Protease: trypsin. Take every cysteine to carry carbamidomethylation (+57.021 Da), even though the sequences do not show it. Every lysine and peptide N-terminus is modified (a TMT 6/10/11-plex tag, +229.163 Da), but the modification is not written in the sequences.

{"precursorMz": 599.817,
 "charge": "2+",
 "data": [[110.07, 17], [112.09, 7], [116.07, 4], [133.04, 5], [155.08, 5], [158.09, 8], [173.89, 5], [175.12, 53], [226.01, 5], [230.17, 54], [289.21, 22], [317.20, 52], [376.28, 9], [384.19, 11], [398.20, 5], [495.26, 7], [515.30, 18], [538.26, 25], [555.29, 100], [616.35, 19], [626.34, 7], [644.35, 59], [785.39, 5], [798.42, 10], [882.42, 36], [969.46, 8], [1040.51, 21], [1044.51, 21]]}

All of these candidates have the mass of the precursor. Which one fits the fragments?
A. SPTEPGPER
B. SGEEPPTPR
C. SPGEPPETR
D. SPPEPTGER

Answer: A

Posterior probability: 0.99
Ion assignments: 175.12 is y1 | 555.29 is y5 | 785.39 is y7 | 882.42 is y8 | 317.20 is b1 | 515.30 is b3 | 644.35 is b4 | 798.42 is b6 | 158.09 is y1-NH3 | 384.19 is y3-NH3 | 538.26 is y5-NH3 | 626.34 is b4-H2O | 289.21 is a1 | 616.35 is a4 | 155.08 is internal PG | 112.09 is immonium R-NH3 | 230.17 is intact tag